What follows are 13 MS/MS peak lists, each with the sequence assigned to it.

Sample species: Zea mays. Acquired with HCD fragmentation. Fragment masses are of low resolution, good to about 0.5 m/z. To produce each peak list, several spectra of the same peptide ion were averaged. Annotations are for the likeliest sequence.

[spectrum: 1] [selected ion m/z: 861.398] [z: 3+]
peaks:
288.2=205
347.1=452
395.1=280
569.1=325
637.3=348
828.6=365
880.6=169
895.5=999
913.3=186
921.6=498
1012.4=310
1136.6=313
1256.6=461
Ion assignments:
mz,ion
288.2,y2
637.3,y5
895.5,y7
1136.6,y9
569.1,y9²⁺
828.6,y14²⁺
921.6,y16²⁺
347.1,b3
913.3,y16-NH3²⁺
Call: SC(cam)VWHAADFADGELKEEMFAIR
P(correct): 90%
Mods: carbamidomethylation on C2
Matched intensity: 75%

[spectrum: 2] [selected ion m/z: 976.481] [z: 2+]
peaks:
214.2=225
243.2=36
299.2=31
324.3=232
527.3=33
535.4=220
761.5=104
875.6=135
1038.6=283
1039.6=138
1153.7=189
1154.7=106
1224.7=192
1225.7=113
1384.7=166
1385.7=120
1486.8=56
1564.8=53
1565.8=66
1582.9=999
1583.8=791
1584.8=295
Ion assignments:
mz,ion
535.4,y5
761.5,y7
875.6,y8
1038.6,y9
1153.7,y10
1224.7,y11
1384.7,y12
1582.9,y14
214.2,b2
1564.8,y14-H2O
1565.8,y14-NH3
1486.8,b14-H2O
243.2,a3
1039.6,y9 iso1
1154.7,y10 iso1
1225.7,y11 iso1
1385.7,y12 iso1
1583.8,y14 iso1
Call: VNGVPTC(cam)ADYNLLSTTAR
P(correct): 99%
Mods: carbamidomethylation on C7
Matched intensity: 87%

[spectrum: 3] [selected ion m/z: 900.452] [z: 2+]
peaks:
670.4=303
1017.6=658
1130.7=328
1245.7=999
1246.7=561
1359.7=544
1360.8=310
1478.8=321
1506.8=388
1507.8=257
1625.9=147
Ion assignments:
mz,ion
670.4,y6
1017.6,y9
1130.7,b10
1245.7,b11
1359.7,b13
1506.8,b14
1625.9,y15-H2O or a15
1246.7,b11 iso1
1360.8,b13 iso1
1507.8,b14 iso1
Call: RPEVTAESFIDGGFFK
P(correct): 90%
Mods: none
Matched intensity: 93%

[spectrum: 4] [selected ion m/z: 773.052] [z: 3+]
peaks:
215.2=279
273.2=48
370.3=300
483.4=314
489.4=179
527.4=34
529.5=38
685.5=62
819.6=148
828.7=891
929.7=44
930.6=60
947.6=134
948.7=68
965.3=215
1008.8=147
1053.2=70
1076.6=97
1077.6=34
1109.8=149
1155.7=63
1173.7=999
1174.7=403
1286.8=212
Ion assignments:
mz,ion
489.4,y5
947.6,y9
1076.6,y10
1173.7,y11
1286.8,y12
828.7,y16²⁺
965.3,y19²⁺
1008.8,y20²⁺
1109.8,y22²⁺
215.2,b2
929.7,y9-H2O
930.6,y9-NH3
1155.7,y11-H2O
819.6,y16-H2O²⁺
529.5,b6-H2O
948.7,y9 iso1
1077.6,y10 iso1
1174.7,y11 iso1
Call: VDSSSADPSGKLPEETLDAASLK
P(correct): 90%
Mods: none
Matched intensity: 83%

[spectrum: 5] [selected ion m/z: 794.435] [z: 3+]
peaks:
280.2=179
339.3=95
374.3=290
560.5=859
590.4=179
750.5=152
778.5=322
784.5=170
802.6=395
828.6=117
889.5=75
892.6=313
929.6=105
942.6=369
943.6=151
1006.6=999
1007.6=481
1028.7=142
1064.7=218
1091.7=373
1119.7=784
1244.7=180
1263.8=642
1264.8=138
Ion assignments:
mz,ion
374.3,y4
802.6,y8
1064.7,y10
778.5,b6
892.6,b7
1006.6,b8
1119.7,b9
560.5,b9²⁺
784.5,y8-H2O
1244.7,y12-H2O
750.5,a6
1091.7,a9
1007.6,b8 iso1
Call: RLFTM(ox)INNLPTVYEVVTGVAK
P(correct): 90%
Mods: oxidation on M5
Matched intensity: 72%

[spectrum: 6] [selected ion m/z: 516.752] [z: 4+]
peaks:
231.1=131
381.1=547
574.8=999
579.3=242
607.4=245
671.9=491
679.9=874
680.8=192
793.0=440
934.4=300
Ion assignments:
mz,ion
934.4,y9
793.0,y16²⁺
574.8,y17³⁺
579.3,b6
679.9,b15²⁺
Call: VGSVHVNGSVHGGNGTATEER
P(correct): 90%
Mods: none
Matched intensity: 64%

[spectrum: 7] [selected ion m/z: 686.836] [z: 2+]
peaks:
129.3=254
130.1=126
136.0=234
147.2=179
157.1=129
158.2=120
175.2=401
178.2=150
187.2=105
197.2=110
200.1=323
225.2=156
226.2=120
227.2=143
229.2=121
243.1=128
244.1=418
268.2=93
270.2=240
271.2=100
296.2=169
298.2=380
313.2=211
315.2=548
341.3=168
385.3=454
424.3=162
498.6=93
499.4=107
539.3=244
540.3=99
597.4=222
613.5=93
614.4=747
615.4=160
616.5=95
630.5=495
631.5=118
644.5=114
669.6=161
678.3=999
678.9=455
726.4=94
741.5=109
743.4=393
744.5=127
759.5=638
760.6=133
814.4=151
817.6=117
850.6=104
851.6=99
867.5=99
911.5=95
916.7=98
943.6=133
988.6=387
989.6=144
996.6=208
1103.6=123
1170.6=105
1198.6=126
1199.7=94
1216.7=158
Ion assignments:
mz,ion
175.2,y1
630.5,y6
759.5,y7
988.6,y9
1103.6,y10
1216.7,y11
270.2,b2
385.3,b3
499.4,b4
614.4,b5
743.4,b6
996.6,b9
1198.6,b11
157.1,y1-H2O
741.5,y7-H2O
597.4,b5-NH3
726.4,b6-NH3
129.3,a1
911.5,a8
1170.6,a11
615.4,b5 iso1
631.5,y6 iso1
744.5,b6 iso1
760.6,y7 iso1
989.6,y9 iso1
1199.7,b11 iso1
Call: RIDNDEPVGMAR
P(correct): 99%
Mods: none
Matched intensity: 46%

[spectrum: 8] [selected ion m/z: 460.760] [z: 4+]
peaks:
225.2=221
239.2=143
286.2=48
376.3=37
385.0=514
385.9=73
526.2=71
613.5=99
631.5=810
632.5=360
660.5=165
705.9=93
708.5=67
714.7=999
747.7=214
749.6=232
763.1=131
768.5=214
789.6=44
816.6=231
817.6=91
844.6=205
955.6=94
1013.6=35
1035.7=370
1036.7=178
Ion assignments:
mz,ion
631.5,y5
768.5,y6
385.0,y6²⁺
1035.7,y9
714.7,y12²⁺
613.5,y5-H2O
705.9,y12-H2O²⁺ or y12-NH3²⁺
632.5,y5 iso1
1036.7,y9 iso1
Call: VEPSHVRPGIHELLTR
P(correct): 90%
Mods: none
Matched intensity: 63%

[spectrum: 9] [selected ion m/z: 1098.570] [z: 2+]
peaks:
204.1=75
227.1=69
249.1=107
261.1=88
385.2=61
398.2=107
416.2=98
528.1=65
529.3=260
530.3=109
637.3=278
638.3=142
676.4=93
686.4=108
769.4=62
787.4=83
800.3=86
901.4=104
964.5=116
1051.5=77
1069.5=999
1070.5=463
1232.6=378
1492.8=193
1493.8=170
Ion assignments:
mz,ion
204.1,y2
529.3,y5
901.4,y8
1069.5,y10
1232.6,y11
1492.8,y13
964.5,b9
398.2,y4-NH3
769.4,y7-NH3
1051.5,y10-H2O
787.4,y14-H2O²⁺
686.4,b7-H2O
676.4,a7
1070.5,y10 iso1
1493.8,y13 iso1
Call: TLLYGGVFLYPADEKNPNGK
P(correct): 90%
Mods: none
Matched intensity: 75%

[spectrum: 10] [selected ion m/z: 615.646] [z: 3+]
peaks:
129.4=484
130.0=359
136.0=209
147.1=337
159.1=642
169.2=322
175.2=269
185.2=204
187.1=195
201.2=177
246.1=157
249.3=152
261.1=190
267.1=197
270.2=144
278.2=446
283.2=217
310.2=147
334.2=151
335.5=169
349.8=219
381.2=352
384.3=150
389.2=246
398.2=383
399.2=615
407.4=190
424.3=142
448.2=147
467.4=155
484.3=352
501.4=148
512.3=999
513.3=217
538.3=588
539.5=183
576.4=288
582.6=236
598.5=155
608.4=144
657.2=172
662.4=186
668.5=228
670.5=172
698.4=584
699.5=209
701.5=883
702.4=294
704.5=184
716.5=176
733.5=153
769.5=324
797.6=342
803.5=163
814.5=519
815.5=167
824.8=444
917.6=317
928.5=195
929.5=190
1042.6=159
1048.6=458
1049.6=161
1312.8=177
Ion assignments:
mz,ion
147.1,y1
310.2,y2
576.4,y4
704.5,y5
803.5,y6
917.6,y7
1048.6,y8
270.2,b2
384.3,b3
512.3,b4
698.4,b5
349.8,b5²⁺
797.6,b6
399.2,b6²⁺
928.5,b7
1042.6,b8
484.3,a4
769.5,a6
159.1,imm(W)
513.3,b4 iso1
699.5,b5 iso1
1049.6,y8 iso1
Call: RINQWVMNVQHEYK
P(correct): 99%
Mods: none
Matched intensity: 40%

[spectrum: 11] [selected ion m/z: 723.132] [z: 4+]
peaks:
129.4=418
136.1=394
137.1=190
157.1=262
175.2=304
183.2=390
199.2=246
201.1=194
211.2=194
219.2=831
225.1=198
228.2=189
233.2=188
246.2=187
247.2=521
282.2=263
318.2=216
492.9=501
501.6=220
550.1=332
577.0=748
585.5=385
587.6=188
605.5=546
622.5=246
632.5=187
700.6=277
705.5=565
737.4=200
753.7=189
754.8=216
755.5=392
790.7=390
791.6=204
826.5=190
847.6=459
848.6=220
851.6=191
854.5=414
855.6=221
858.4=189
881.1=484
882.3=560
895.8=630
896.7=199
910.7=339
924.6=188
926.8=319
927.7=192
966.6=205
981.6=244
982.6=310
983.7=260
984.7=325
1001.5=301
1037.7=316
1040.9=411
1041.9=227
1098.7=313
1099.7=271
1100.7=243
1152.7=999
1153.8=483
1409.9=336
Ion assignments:
mz,ion
175.2,y1
246.2,y2
585.5,y5
700.6,y6
847.6,y7
984.7,y8
492.9,y8²⁺
1152.7,y10
577.0,y10²⁺
1409.9,y13
705.5,y13²⁺
790.7,y15²⁺
895.8,y17²⁺
858.4,y24³⁺
247.2,b2
318.2,b3
1001.5,b9
501.6,b9²⁺
157.1,y1-H2O
228.2,y2-H2O
966.6,y8-H2O
219.2,a2
882.3,b25³⁺ or y25³⁺
848.6,y7 iso1
1153.8,y10 iso1
Call: VFAAEC(cam)VSHVPIAVGAEPAHFDLLLAR
P(correct): 99%
Mods: carbamidomethylation on C6
Matched intensity: 49%

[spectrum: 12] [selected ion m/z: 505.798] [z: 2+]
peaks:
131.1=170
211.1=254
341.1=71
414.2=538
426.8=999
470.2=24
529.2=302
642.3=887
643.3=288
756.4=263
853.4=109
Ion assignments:
mz,ion
414.2,y4
529.2,y5
642.3,y6
426.8,y8²⁺
131.1,a2
341.1,a4
643.3,y6 iso1
Call: TGPLLDIGPK
P(correct): 90%
Mods: none
Matched intensity: 83%

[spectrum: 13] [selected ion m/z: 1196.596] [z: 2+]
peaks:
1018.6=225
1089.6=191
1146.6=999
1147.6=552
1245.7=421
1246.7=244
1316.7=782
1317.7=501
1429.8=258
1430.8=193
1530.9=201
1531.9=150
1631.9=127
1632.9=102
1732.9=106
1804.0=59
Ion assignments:
mz,ion
1018.6,y9
1089.6,y10
1146.6,y11
1245.7,y12
1316.7,y13
1429.8,y14
1530.9,y15
1631.9,y16
1732.9,y17
1804.0,y18
1317.7,y13 iso1
1430.8,y14 iso1
1531.9,y15 iso1
1632.9,y16 iso1
Call: SVATTEATTTIAVGASEDQALEAR
P(correct): 90%
Mods: none
Matched intensity: 84%